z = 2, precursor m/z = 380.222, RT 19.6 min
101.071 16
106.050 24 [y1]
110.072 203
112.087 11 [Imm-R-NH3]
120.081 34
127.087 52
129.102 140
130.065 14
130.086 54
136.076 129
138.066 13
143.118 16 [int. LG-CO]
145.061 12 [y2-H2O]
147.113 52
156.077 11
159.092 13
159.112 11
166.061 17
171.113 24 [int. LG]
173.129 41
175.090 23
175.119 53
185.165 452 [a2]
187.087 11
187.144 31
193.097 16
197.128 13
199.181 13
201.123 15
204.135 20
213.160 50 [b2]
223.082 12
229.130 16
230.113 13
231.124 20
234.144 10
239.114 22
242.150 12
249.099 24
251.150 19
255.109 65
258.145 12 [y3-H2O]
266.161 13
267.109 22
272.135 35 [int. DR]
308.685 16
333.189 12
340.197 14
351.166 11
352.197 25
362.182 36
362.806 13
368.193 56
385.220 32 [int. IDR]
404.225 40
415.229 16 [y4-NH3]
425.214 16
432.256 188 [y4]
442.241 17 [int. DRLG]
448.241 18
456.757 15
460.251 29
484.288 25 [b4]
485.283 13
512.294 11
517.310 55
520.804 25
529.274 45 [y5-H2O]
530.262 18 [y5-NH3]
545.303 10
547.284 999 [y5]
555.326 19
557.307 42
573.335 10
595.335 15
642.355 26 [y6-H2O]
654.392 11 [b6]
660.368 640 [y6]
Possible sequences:
- VIDRLGS, probability 0.99
Formula: C32H58N10O11
Calculated monoisotopic mass: 758.4287 Da
Backbone bonds with an ion: 5 of 6
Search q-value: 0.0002

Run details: Species in the dataset: Homo sapiens and Mycobacterium tuberculosis H37Rv. Proof-of-concept study testing whether pulmonary tuberculosis can be diagnosed from exhaled breath condensate (EBC) by detecting Mycobacterium tuberculosis lipids, lipoarabinomannan and proteins. Label-free proteomics compared individual EBCs from smear-positive adult TB patients and culture- or smear-positive children with healthy adults, healthy children and adults with bacterial pneumonia, and followed some children during anti-TB treatment. The peptides come from proteins digested with trypsin. MS instrument: Q Exactive HF-X.